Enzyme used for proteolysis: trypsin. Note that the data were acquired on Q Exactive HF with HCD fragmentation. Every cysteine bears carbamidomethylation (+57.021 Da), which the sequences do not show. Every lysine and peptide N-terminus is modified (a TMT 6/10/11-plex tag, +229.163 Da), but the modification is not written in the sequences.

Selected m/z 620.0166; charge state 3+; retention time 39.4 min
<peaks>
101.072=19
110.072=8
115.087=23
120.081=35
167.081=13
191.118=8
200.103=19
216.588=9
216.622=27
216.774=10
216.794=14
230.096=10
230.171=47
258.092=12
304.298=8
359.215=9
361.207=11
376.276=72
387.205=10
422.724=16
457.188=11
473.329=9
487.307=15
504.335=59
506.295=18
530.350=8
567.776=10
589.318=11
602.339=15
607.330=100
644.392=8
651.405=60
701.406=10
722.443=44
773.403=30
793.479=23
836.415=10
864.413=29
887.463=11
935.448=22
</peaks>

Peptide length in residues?
14 residues.

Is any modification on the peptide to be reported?
No reportable modification.

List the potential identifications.
SDGIVEGIDVNGPK - near certain, 99%

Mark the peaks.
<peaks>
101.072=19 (?)
110.072=8 (?)
115.087=23 (?)
120.081=35 (?)
167.081=13 (?)
191.118=8 (?)
200.103=19 (?)
216.588=9 (?)
216.622=27 (?)
216.774=10 (?)
216.794=14 (?)
230.096=10 (?)
230.171=47 (whole tag)
258.092=12 (?)
304.298=8 (?)
359.215=9 (?)
361.207=11 (?)
376.276=72 (y1)
387.205=10 (?)
422.724=16 (?)
457.188=11 (?)
473.329=9 (y2)
487.307=15 (?)
504.335=59 (?)
506.295=18 (y8-NH3++)
530.350=8 (y3)
567.776=10 (?)
589.318=11 (?)
602.339=15 (b4)
607.330=100 (?)
644.392=8 (y4)
651.405=60 (?)
701.406=10 (b5)
722.443=44 (?)
773.403=30 (?)
793.479=23 (?)
836.415=10 (?)
864.413=29 (?)
887.463=11 (b7)
935.448=22 (?)
</peaks>
Likely co-fragmented peptide: EFTPCAQAAFQK (3+, m/z 619.33): y2 (504.335); b3 (607.330); y3 (651.405); y4 (722.443); y5 (793.479); b5 (864.413); b6 (935.448)